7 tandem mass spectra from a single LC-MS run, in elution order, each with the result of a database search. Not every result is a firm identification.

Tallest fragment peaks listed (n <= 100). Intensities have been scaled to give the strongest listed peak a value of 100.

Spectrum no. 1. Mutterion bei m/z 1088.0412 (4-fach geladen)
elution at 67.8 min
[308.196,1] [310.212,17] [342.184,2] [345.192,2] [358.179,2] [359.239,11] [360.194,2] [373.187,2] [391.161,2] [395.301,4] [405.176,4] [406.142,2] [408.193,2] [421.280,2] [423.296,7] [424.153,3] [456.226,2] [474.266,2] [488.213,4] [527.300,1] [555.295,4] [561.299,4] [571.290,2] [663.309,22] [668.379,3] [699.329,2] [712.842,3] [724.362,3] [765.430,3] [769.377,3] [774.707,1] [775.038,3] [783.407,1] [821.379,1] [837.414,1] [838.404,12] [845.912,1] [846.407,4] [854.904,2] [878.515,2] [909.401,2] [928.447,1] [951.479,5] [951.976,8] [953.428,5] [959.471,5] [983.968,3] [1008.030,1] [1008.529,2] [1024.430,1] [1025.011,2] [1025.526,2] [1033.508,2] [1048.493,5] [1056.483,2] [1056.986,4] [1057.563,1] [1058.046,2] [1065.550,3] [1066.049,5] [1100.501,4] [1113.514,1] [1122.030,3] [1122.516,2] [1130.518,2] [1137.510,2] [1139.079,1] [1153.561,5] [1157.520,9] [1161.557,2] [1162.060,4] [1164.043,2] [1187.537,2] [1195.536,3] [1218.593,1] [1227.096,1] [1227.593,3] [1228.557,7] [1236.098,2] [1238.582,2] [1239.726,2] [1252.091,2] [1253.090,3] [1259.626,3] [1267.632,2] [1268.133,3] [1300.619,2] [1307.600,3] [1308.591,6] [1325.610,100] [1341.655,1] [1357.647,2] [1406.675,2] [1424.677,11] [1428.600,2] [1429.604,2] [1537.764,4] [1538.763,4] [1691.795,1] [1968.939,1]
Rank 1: VLPIPLM(ox)NVIN(deam)GGVHADSGLDFQEFMIVPAGFDNYSDALR
How sure: 0.75
Competing matches: VLPIPLM(ox)N(deam)VINGGVHADSGLDFQEFMIVPAGFDNYSDALR, 0.20
These differ only in where the modification sits.
From protein: Enolase (eno, B5Y9E0)
Labelled peaks under the best match: 308.196 [int(PIP)] | 310.212 [b3] | 358.179 [int(PLM(ox))] | 359.239 [y3] | 373.187 [int(PAGF)] | 391.161 [int(DFQ)] | 395.301 [a4] | 405.176 [int(FQE)] | 421.280 [int(LPIP)] | 423.296 [b4] | 474.266 [y4] | 488.213 [int(PAGFD)] | 561.299 [y5] | 571.290 [int(PLM(ox)NV)] | 663.309 [y12++] | 712.842 [y13++] | 724.362 [y6] | 769.377 [y14++] | 821.379 [y7-NH3] | 838.404 [y7] | 953.428 [y8] | 1008.030 [b20++] | 1008.529 [b20++ M+1] | 1065.550 [b21++] | 1066.049 [b21++ M+1] | 1100.501 [y9] | 1139.079 [b22++] | 1157.520 [y10] | 1228.557 [y11] | 1253.090 [y22++] | 1267.632 [b24++] | 1268.133 [b24++ M+1] | 1307.600 [y12-H2O] | 1308.591 [y12-NH3] | 1325.610 [y12] | 1406.675 [b26++] | 1424.677 [y13] | 1537.764 [y14] | 1538.763 [y14 M+1]

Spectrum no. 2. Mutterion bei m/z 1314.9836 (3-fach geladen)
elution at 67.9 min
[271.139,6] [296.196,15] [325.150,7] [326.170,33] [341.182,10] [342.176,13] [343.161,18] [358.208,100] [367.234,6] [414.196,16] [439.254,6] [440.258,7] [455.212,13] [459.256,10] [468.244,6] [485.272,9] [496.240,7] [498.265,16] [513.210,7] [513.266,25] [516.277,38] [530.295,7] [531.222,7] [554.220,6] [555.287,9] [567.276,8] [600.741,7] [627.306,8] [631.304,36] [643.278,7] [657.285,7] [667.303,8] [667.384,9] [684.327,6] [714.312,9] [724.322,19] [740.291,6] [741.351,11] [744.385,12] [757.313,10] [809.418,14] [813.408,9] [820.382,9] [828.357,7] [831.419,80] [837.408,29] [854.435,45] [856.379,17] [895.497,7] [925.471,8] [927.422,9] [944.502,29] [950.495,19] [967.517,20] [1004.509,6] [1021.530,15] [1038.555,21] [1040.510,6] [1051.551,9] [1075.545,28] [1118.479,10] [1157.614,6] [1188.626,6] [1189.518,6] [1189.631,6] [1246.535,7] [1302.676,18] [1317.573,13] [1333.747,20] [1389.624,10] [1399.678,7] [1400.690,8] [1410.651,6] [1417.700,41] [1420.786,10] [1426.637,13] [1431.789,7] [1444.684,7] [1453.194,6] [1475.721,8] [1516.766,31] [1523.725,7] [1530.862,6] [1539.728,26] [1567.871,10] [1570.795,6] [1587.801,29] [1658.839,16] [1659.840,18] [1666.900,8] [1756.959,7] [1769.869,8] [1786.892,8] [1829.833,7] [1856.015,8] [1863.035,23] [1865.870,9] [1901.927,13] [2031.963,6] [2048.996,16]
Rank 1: AVENVNNIIAPEVEGMNVFDQAAVDNLMISLDGTPNK selected as M+1
How sure: 0.95
Competing matches: AVENVNNIIAPEVEGMN(deam)VFDQAAVDNLMISLDGTPNK, 0.05
Deamidation and a 13C precursor both add about 1 Da.
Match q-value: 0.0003; From protein: Enolase (eno, A3DBQ5)
Labelled peaks under the best match: 271.139 [int(QAA)] | 325.150 [int(VEN-H2O)] | 326.170 [int(PEV)] | 341.182 [y3-NH3] | 342.176 [int(NNI)] | 343.161 [int(VEN)] | 358.208 [y3] | 414.196 [b4] | 455.212 [int(PEVE)] | 459.256 [y4] | 485.272 [a5] | 496.240 [b5-NH3] | 498.265 [y5-H2O] | 513.266 [b5] | 516.277 [y5] | 627.306 [b6] | 631.304 [y6] | 643.278 [int(PEVEGM)] | 724.322 [b7-NH3] | 741.351 [b7] | 744.385 [y7] | 813.408 [y8-H2O] | 831.419 [y8] | 837.408 [b8-NH3] | 854.435 [b8] | 944.502 [y9] | 950.495 [b9-NH3] | 967.517 [b9] | 1021.530 [b10-NH3] | 1038.555 [b10] | 1075.545 [y10] | 1188.626 [y11] | 1189.631 [y11 M+1] | 1302.676 [y12] | 1399.678 [y13-H2O] | 1400.690 [y13-H2O M+1] | 1417.700 [y13] | 1516.766 [y14] | 1587.801 [y15] | 1658.839 [y16] | 1659.840 [y16 M+1] | 1769.869 [y17-NH3] | 1786.892 [y17] | 1901.927 [y18] | 2031.963 [y19-NH3] | 2048.996 [y19]

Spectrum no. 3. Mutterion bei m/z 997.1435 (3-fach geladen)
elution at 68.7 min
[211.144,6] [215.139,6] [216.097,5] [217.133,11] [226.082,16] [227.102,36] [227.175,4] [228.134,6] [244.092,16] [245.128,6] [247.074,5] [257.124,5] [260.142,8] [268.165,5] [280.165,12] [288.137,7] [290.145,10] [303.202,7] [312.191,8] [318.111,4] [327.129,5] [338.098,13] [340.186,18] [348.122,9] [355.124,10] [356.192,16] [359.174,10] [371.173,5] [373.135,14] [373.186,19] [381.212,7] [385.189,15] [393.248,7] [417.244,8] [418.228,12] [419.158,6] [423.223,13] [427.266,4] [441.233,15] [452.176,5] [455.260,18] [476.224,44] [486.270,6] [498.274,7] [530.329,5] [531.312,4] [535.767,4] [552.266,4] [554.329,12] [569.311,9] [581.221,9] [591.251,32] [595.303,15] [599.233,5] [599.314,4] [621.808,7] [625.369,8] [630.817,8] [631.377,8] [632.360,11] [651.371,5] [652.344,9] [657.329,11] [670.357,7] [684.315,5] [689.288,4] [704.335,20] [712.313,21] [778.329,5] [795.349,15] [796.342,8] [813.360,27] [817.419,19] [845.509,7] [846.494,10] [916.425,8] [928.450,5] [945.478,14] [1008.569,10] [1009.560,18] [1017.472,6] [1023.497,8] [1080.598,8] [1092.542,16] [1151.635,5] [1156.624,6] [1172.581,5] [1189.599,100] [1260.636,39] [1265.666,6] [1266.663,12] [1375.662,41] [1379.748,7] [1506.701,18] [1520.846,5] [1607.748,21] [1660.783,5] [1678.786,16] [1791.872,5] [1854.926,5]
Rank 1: ENEPDIIP(ox)LC(cam)IATMDAPFQLLDWDR selected as M+1
How sure: 0.80
Competing matches: ENEP(ox)DIIPLC(cam)IATMDAPFQLLDWDR selected as M+1, 0.20
These differ only in where the modification sits.
From protein: Extracellular solute-binding protein family 1 (Cst_c26520, L7VS50)
Labelled peaks under the best match: 216.097 [a2] | 217.133 [int(PF-CO)] | 226.082 [b2-H2O] | 227.102 [int(EP)] | 227.175 [int(II)] | 244.092 [b2] | 245.128 [int(PF)] | 247.074 [int(MD)] | 290.145 [y2] | 318.111 [int(MDA)] | 348.122 [int(TMD)] | 355.124 [b3-H2O] | 373.135 [b3] | 373.186 [int(PFQ)] | 419.158 [int(ATMD)] | 452.176 [b4-H2O] | 476.224 [y3] | 486.270 [int(PFQL)] | 591.251 [y4] | 595.303 [y9++] | 630.817 [y10++] | 704.335 [y5] | 817.419 [y6] | 928.450 [y7-NH3] | 945.478 [y7] | 1092.542 [y8] | 1172.581 [y9-NH3] | 1189.599 [y9] | 1260.636 [y10] | 1375.662 [y11] | 1506.701 [y12] | 1607.748 [y13] | 1660.783 [y14-H2O] | 1678.786 [y14] | 1791.872 [y15]

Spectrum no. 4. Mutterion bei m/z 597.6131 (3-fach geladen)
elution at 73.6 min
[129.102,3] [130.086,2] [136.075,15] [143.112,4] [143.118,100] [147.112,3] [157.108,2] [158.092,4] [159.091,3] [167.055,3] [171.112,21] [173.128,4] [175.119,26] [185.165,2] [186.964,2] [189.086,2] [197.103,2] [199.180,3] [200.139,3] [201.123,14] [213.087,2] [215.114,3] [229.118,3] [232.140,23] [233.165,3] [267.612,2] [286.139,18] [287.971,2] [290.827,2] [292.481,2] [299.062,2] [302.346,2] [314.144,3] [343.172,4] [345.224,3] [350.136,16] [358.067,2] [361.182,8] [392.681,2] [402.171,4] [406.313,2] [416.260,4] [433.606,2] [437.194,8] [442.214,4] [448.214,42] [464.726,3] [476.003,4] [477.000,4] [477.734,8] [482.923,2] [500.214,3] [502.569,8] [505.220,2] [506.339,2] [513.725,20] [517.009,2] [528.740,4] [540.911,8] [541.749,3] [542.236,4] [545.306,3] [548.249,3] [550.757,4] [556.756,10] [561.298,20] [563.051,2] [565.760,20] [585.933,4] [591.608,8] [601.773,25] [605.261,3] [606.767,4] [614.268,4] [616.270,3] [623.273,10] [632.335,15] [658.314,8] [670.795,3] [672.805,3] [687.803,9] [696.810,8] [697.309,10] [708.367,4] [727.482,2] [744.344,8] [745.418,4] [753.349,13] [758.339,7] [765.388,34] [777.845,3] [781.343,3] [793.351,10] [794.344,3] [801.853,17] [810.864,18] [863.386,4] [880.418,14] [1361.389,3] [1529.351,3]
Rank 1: GIDIFDLVDGFISEGR + a calcium ion in place of two protons (+37.947 Da) (site open)
How sure: 0.90
From protein: Citrate synthase (Cthe_3027, A3DJU4)
Labelled peaks: 143.118 [a2] | 157.108 [y1-H2O] | 158.092 [y1-NH3] | 171.112 [b2] | 173.128 [int(IS-CO)] | 175.119 [y1] | 201.123 [int(IS)] | 215.114 [y2-NH3] | 229.118 [int(ID)] | 232.140 [y2] | 286.139 [b3] | 343.172 [y3-H2O] | 361.182 [y3] | 448.214 [y4] | 502.569 [y13+++] | 540.911 [y14+++] | 561.298 [y5] | 591.608 [parent-H2O+++] | 614.268 [y11-H2O++] | 623.273 [y11++] | 687.803 [y12-H2O++] | 696.810 [y12++] | 697.309 [y12++ M+1] | 708.367 [y6] | 744.344 [y13-H2O++] | 753.349 [y13++] | 765.388 [y7] | 794.344 [b7-H2O] | 801.853 [y14-H2O++] | 810.864 [y14++] | 863.386 [y8-NH3] | 880.418 [y8]

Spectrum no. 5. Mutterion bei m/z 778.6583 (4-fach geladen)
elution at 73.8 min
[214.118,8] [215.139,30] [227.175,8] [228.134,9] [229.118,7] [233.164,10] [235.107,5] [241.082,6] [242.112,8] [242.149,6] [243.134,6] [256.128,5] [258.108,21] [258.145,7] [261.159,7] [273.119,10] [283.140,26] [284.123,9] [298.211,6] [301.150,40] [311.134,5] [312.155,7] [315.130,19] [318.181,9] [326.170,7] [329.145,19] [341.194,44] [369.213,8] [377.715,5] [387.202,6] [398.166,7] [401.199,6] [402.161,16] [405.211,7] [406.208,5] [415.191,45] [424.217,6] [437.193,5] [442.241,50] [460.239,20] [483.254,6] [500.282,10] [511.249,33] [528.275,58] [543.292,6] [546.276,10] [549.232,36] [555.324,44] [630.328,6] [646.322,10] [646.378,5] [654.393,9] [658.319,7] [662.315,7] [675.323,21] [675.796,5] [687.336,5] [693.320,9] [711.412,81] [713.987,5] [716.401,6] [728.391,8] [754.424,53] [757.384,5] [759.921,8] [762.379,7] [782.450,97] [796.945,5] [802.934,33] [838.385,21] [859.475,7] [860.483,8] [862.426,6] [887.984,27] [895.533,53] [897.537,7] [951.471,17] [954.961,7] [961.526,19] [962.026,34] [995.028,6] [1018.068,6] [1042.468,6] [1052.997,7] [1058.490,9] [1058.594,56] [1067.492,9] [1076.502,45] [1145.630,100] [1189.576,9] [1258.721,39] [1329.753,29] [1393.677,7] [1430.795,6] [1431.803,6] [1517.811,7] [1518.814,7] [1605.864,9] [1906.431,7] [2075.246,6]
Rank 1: NSVNIFSGQELFGLSSTALSYIAGVLTHGK selected as M+1
How sure: 0.99
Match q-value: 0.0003; From protein: Glutamine synthetase, glutamate--ammonia ligase (glnA, B5Y9Y6)
Labelled peaks: 214.118 [int(VN)] | 215.139 [int(LT)] | 228.134 [int(NI)] | 233.164 [int(IF-CO)] | 235.107 [int(FS)] | 242.149 [int(IAG)] | 243.134 [int(EL)] | 258.108 [int(QE)] | 258.145 [int(GLS)] | 261.159 [int(IF)] | 273.119 [int(SGQ)] | 283.140 [b3-H2O] | 284.123 [b3-NH3] | 301.150 [b3] | 315.130 [int(GQE)] | 318.181 [int(LFG)] | 341.194 [y3] | 398.166 [b4-NH3] | 402.161 [int(SGQE)] | 405.211 [int(IFSG)] | 415.191 [b4] | 442.241 [y4] | 500.282 [a5] | 511.249 [b5-NH3] | 528.275 [b5] | 555.324 [y5] | 654.393 [y6] | 658.319 [b6-NH3] | 711.412 [y7] | 762.379 [b7] | 782.450 [y8] | 802.934 [y16++] | 859.475 [y17++] | 887.984 [y18++] | 895.533 [y9] | 961.526 [y19++] | 962.026 [y19++ M+1] | 1018.068 [y20++] | 1058.490 [b10-H2O] | 1058.594 [y10] | 1076.502 [b10] | 1145.630 [y11] | 1189.576 [b11] | 1258.721 [y12] | 1329.753 [y13] | 1393.677 [b13] | 1430.795 [y14] | 1431.803 [y14 M+1] | 1517.811 [y15] | 1518.814 [y15 M+1]

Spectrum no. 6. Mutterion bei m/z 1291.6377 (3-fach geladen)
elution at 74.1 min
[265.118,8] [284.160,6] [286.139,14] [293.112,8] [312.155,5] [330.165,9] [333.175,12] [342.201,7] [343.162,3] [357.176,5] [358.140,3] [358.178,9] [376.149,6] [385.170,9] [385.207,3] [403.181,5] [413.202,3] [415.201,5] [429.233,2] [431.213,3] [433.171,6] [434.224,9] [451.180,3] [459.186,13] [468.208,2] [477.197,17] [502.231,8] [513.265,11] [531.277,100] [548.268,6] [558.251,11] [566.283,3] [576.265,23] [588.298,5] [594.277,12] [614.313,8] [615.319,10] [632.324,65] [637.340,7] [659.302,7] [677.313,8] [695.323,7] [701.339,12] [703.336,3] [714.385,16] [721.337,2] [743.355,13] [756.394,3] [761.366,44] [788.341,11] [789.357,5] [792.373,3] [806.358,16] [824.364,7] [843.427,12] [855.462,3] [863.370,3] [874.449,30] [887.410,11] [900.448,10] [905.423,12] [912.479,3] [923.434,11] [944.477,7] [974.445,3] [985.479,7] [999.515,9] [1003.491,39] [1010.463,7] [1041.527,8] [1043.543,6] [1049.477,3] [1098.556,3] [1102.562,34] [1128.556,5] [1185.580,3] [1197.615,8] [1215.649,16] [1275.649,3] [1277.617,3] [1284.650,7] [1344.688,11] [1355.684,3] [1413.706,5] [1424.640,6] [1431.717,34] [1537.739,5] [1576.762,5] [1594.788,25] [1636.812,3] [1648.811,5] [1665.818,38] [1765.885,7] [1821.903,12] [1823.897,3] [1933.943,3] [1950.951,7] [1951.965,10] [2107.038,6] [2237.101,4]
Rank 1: EYTTVTEVSGPLM(ox)IVEGVEGVAYSEIVEIETPTGEK selected as M+1
How sure: 0.99
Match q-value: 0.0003; From protein: A-type ATP synthase subunit B (atpB, O27035)
Labelled peaks: 265.118 [a2] | 286.139 [int(VEG)] | 293.112 [b2] | 312.155 [int(VTE-H2O)] | 330.165 [int(VTE)] | 333.175 [y3] | 342.201 [int(IVE)] | 343.162 [int(GVEG)] | 357.176 [int(EGVA)] | 358.178 [int(PLM(ox))] | 376.149 [b3-H2O] | 385.170 [int(PTGE)] | 385.207 [int(VEGV)] | 415.201 [int(GPLM(ox))] | 429.233 [int(VTEV)] | 431.213 [int(TVTE)] | 434.224 [y4] | 451.180 [int(AYSE)] | 477.197 [b4-H2O] | 513.265 [y5-H2O] | 531.277 [y5] | 566.283 [a5] | 576.265 [b5-H2O] | 594.277 [b5] | 614.313 [y6-H2O] | 615.319 [y6-H2O M+1] | 632.324 [y6] | 677.313 [b6-H2O] | 695.323 [b6] | 743.355 [y7-H2O] | 761.366 [y7] | 806.358 [b7-H2O] | 824.364 [b7] | 874.449 [y8] | 905.423 [b8-H2O] | 923.434 [b8] | 985.479 [y9-H2O] | 1003.491 [y9] | 1010.463 [b9] | 1049.477 [b10-H2O] | 1102.562 [y10] | 1215.649 [y11] | 1277.617 [b12] | 1344.688 [y12] | 1413.706 [y13-H2O] | 1431.717 [y13] | 1537.739 [b14] | 1576.762 [y14-H2O] | 1594.788 [y14] | 1636.812 [b15] | 1665.818 [y15] | 1821.903 [y17] | 1950.951 [y18] | 1951.965 [y18 M+1] | 2107.038 [y20]

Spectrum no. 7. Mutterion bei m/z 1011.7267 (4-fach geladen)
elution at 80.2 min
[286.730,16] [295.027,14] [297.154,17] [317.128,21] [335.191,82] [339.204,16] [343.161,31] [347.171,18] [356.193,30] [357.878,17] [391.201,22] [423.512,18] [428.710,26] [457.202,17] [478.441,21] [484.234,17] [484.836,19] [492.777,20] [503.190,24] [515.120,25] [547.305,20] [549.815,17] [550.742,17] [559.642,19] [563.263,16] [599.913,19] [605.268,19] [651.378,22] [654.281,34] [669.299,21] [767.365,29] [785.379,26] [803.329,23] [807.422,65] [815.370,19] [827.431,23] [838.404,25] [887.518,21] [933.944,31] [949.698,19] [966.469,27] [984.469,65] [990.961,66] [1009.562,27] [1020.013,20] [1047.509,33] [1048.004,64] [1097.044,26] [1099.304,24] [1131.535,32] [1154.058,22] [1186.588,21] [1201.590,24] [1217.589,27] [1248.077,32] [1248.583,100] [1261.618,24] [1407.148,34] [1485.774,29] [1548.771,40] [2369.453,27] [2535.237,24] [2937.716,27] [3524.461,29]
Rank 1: VDQGGGGTIAQFVANMGMDVIDC(cam)GVAVLSM(ox)HSPFEVTSK selected as M+3
How sure: 0.45
Competing matches: VDQGGGGTIAQFVANMGMDVIDC(cam)GVAVLSMH(ox)SPFEVTSK selected as M+3, 0.25; VDQGGGGTIAQFVAN(deam)MGMDVIDC(cam)GVAVLSM(ox)HSPFEVTSK selected as M+2, 0.20
From protein: M18 family aminopeptidase (Cthe_0726, A3DDD2)
Labelled peaks under the best match: 317.128 [int(ANM)] | 335.191 [y3] | 343.161 [b3] | 347.171 [y6-NH3++] | 457.202 [b5] | 654.281 [b8-H2O] | 767.365 [b9-H2O] | 785.379 [b9] | 807.422 [y7] | 838.404 [b10-H2O] | 966.469 [b11-H2O] | 984.469 [b11] | 1131.535 [b12] | 1154.058 [y21++] | 1248.077 [y23++] | 1248.583 [y23++ M+1] | 1548.771 [y14]

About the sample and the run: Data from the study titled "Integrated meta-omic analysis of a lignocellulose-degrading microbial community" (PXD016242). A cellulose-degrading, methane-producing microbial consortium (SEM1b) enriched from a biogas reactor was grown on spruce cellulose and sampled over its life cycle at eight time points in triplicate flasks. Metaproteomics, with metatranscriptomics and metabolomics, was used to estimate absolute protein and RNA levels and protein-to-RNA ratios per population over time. Sample conditions: organism: SEM1b microbial consortium (Ruminiclostridium thermocellum, Coprothermobacter proteolyticus, Methanothermobacter thermautotrophicus and others); material: cells from culture; medium: spruce cellulose medium; time: 18 h. Proteins were cut into peptides with trypsin. Mass spectrometer: Q Exactive. Fragmentation method: HCD.